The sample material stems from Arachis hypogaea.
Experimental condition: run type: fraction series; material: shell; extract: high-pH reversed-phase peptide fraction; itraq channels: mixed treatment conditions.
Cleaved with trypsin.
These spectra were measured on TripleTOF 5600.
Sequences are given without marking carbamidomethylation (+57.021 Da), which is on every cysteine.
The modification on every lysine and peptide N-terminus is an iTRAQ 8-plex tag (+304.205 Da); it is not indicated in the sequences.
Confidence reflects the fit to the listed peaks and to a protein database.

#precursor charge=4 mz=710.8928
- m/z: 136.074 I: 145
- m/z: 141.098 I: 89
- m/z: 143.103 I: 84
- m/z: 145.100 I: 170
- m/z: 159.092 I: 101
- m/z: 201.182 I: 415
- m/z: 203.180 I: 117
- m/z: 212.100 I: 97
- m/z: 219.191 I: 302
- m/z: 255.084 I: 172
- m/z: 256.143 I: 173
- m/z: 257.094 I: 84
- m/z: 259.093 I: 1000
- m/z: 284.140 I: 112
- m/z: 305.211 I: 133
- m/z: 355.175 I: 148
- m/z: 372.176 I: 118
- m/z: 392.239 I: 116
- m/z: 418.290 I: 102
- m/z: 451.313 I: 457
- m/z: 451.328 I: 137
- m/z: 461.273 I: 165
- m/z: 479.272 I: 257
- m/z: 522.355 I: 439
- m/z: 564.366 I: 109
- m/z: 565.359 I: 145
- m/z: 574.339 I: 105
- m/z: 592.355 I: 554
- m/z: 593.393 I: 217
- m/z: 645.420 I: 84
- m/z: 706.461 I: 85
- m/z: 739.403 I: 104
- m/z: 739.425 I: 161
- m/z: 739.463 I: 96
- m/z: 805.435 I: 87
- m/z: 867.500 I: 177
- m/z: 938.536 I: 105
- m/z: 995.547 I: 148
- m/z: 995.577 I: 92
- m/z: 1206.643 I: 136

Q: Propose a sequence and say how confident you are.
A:
1. SSIFQAGPNPWAIENFALAAK - confident

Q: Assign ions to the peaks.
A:
159.092: immonium W
256.143: int. PW-CO
284.140: int. PW
305.211: cleaved tag
355.175: int. PWA
392.239: b1
451.313: y1
461.273: b2-H2O
479.272: b2
522.355: y2
564.366: a3
574.339: b3-H2O
592.355: b3
593.393: y3
739.425: b4
867.500: b5
938.536: b6
995.547: b7
1206.643: b9